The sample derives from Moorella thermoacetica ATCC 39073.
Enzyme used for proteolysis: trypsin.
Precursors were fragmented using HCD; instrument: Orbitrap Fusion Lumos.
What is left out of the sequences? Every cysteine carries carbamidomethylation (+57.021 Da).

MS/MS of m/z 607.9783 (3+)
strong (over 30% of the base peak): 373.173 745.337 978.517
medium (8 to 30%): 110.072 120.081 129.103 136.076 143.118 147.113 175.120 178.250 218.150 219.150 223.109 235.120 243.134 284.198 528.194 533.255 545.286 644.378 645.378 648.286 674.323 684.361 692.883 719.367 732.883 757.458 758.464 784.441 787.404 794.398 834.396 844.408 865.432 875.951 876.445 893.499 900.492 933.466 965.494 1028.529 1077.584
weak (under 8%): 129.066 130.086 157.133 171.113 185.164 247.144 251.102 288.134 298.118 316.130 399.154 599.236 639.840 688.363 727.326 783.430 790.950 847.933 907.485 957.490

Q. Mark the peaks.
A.
- 745.337: y7
- 373.173: y7²⁺
- 978.517: b10
- 865.432: b9
- 533.255: y5
- 120.081: F immonium
- 648.286: y6
- 110.072: H immonium
- 218.150: y2
- 876.445: y17²⁺ 13C
- 1028.529: y10
- 129.103: y1-H2O
- 1077.584: b11
- 528.194: internal-PDGEE
- 794.398: b8
- 235.120: internal-PH
- 875.951: y17²⁺
- 147.113: y1
- 844.408: y8
- 316.130: y6-NH3²⁺
- 129.066: b2
- 727.326: y7-H2O
- 957.490: y9
- 399.154: internal-PDGE
- 688.363: y13²⁺
- 130.086: y1-NH3
- 639.840: y12²⁺

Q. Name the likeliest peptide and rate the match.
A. AGGFNPHLALVPDGEEAK
Est. probability: 99%
Probable co-eluting peptide: GIIVDIENTSR/2 at m/z 608.83, with b2 171.113, y1 175.120, b3 284.198, y6 719.367, y7 834.396, y8 933.466